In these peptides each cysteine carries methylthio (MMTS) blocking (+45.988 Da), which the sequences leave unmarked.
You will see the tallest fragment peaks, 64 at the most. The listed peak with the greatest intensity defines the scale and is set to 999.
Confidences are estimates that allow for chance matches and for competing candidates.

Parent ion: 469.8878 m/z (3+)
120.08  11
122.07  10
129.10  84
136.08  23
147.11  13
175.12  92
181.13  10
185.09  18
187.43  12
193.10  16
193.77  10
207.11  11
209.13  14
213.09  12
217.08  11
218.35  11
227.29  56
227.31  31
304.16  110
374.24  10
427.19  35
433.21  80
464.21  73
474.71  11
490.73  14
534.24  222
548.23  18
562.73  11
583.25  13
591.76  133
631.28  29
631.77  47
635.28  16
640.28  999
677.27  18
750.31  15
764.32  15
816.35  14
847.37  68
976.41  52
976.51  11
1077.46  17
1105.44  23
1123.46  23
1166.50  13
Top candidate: KPDSFREDEER - 99%
Theoretical neutral mass: 1406.6426 Da; Mass error: -0.7 ppm; Intensity explained: 77%; Bond coverage: 9 of 10; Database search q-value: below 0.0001; Measured neutral mass: 1406.642 Da; Order not shown by the fragments: F5-R6
Peaks accounted for: y1 175.12 | y2 304.16 | y3 433.21 | y4 548.23 | y5 677.27 | y7++ 490.73 | y8++ 534.24 | y9++ 591.76 | y10++ 640.28 | y10+++ 427.19 | y6-NH3 816.35 | y9-NH3++ 583.25 | y10-H2O++ 631.28 | y10-NH3++ 631.77 | b2-NH3 209.13 | prec-NH3+++ 464.21 | int. PD-CO 185.09 | int. PD 213.09 | Imm-F 120.08

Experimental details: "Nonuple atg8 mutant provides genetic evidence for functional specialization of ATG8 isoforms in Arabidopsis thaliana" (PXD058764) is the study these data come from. The sample was taken from Arabidopsis thaliana. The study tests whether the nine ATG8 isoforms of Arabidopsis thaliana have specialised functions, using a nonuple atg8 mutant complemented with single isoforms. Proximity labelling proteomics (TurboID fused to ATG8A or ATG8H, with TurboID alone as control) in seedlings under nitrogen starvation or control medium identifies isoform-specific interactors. Experimental condition: strain: Col-0; material: seedlings, 7-day-old; extract: streptavidin pull-down of biotinylated proteins, on-bead trypsin digest. The proteins underwent trypsin digestion. Acquisition details: instrument Orbitrap Exploris 480, fragmentation HCD.